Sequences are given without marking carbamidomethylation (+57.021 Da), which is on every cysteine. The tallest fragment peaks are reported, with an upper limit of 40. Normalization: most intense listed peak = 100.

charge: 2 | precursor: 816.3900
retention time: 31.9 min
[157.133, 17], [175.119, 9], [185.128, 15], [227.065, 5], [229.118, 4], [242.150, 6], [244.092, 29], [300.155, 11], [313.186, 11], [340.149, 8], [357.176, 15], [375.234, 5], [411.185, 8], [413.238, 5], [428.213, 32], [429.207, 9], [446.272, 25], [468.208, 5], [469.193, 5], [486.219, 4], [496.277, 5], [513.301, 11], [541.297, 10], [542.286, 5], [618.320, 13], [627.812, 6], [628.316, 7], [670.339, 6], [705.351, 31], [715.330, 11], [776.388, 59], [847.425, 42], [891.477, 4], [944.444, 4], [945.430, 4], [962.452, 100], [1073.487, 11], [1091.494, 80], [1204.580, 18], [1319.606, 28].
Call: ALQDLEN[+0.9840]AASGDATVR
Probability: 90%
Other candidates: none
Share of listed intensity explained: 89%; Backbone bonds with an ion: 12 of 15; Protein: Regulation of nuclear pre-mRNA domain-containing protein 1B (RPRD1B, Q9NQG5); Position in protein: 183-198
Fragment annotation:
mz,ion
175.119,y1
375.234,y3
446.272,y4
618.320,y6
705.351,y7
776.388,y8
847.425,y9
962.452,y10
1091.494,y11
1204.580,y12
1319.606,y13
185.128,b2
313.186,b3
428.213,b4
541.297,b5
670.339,b6
944.444,y10-18
945.430,y10-17
1073.487,y11-18
715.330,y14-18^2
411.185,b4-17
157.133,a2
513.301,a5
229.118,int. DL
242.150,int. LQ
244.092,int. QD
357.176,int. LQD
486.219,int. QDLE

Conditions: The biological source of the sample is Homo sapiens. The proteins underwent trypsin digestion. Precursors were fragmented using HCD.